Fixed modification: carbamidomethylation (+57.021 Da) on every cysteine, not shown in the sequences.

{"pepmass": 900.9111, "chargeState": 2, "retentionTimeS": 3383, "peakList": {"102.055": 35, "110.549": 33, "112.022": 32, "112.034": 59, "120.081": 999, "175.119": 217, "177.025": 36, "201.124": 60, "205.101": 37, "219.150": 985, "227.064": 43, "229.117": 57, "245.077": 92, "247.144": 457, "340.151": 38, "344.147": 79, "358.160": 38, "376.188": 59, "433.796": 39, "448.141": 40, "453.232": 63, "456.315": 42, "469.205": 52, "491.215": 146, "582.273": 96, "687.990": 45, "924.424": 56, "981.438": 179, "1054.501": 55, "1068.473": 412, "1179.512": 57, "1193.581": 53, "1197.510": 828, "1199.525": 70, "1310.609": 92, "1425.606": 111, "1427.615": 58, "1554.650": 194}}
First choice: FVEDIESGNVEEFMR, probability 99%
Molecular formula: C78H117N19O28S; Mass error: +2.2 ppm; Intensity explained: 89%; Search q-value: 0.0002; Neutral mass: 1799.808 Da; Order not shown by the fragments: F1-V2, N9-E11, F13-M14
Marked peaks: 102.06 [immonium E], 120.08 [immonium F], 175.12 [y1], 201.12 [internal-VE-CO], 219.15 [a2], 227.06 [internal-ED-H2O], 229.12 [internal-VE], 245.08 [internal-ED], 247.14 [b2], 340.15 [internal-EDI-H2O], 344.15 [internal-VED], 358.16 [internal-EDI], 376.19 [b3], 453.23 [y3], 491.22 [b4], 582.27 [y4], 924.42 [y7], 981.44 [y8], 1068.47 [y9], 1179.51 [y10-H2O], 1197.51 [y10], 1310.61 [y11], 1425.61 [y12], 1554.65 [y13]

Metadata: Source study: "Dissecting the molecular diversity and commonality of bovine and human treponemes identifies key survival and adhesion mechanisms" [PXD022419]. Experimental condition: organism: Treponema pedis; material: cell pellet. Cleavage enzyme: trypsin. Spectrometer: Q Exactive.